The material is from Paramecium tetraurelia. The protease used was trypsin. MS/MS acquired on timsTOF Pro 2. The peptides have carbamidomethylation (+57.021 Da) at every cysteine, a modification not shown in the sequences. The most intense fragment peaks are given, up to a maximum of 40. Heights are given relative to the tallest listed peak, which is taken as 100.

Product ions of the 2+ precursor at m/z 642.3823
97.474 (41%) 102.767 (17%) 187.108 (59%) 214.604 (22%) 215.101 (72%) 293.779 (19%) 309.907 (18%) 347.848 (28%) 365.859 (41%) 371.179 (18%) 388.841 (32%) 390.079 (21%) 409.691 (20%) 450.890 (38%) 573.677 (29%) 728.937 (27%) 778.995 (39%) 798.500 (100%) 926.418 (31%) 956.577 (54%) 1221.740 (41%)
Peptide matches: {"DVISAPLISQIK": "very likely"}
Mods: none
Monoisotopic mass: 1282.7497 Da
Precursor mass error: +0.3 ppm
Source protein: PCI domain-containing protein (GSPATT00005676001, A0BV63)
Organism: Paramecium tetraurelia
Residues whose order the peaks leave open: D1-V2, S4-A5, P6-K12
Ions assigned: 187.108: a2; 215.101: b2; 798.500: y7; 956.577: y9